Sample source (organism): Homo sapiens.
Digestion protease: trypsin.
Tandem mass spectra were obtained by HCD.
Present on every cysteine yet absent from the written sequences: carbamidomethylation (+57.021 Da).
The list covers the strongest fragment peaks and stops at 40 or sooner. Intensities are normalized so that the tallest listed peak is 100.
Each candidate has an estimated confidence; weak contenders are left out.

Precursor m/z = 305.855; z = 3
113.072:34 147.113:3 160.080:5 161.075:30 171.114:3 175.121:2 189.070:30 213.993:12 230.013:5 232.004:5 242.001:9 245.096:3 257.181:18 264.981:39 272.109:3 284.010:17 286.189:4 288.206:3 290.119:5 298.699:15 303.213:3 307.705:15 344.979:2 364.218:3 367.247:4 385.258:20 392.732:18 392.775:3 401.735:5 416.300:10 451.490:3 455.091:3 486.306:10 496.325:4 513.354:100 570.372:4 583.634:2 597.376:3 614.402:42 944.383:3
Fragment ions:
ion	m/z
y1	147.113
int GM-CO	161.075
b2	171.114
int GM	189.070
y4++	257.181
int GMT-H2O	272.109
y2-NH3	286.189
int GMT	290.119
y5-H2O++	298.699
y2	303.213
y5++	307.705
y6-H2O++	364.218
int PIR	367.247
y7-H2O++	392.732
y7++	401.735
y3	416.300
y4-NH3	496.325
y4	513.354
y5-NH3	597.376
y5	614.402
Hits:
  LGMTPIRK (almost certain)
Modified residues: none; Elemental formula: C40H74N12O10S; Calculated monoisotopic mass: 914.5372 Da; Cleavages seen: 7 of 7; Protein match: Structural maintenance of chromosomes flexible hinge domain-containing protein 1 (SMCHD1, A6NHR9); Organism: Homo sapiens; Order taken from the database: none